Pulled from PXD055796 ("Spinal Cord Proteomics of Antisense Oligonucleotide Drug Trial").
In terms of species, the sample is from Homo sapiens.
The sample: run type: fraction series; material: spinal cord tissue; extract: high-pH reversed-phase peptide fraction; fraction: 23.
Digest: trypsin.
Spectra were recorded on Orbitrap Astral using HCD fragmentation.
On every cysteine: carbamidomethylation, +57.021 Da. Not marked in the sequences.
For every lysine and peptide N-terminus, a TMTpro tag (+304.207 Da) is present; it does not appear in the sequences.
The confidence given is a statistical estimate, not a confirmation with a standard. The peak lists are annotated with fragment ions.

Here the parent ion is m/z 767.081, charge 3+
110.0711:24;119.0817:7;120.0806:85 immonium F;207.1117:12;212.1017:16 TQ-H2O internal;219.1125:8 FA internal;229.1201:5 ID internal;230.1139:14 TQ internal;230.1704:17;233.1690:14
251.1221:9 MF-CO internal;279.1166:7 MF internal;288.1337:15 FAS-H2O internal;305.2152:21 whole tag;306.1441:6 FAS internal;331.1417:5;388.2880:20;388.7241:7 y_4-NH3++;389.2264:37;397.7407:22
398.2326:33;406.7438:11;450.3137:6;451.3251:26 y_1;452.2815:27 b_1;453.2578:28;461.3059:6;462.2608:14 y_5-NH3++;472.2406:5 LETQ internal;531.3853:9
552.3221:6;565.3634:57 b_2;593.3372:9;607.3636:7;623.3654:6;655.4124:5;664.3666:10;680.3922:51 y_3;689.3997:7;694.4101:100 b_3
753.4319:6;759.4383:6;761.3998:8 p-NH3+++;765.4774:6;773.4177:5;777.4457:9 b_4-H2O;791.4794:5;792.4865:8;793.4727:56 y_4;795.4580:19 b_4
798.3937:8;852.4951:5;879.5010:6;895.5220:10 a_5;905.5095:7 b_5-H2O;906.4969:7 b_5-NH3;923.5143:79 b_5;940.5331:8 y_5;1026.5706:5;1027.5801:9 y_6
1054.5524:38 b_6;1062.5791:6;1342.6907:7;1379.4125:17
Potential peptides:
1. FLETQMFASFIDNK, probability 0.99
Molecular formula: C94[13C]14H165N19[15N]4O29S
Theoretical neutral mass: 2298.2215 Da
Matched intensity: 65%
Cleavages seen: 11 of 13
Protein's organism: Homo sapiens
Neutral mass: 2298.221 Da
Residues the ladder does not order: F7-A8, D12-N13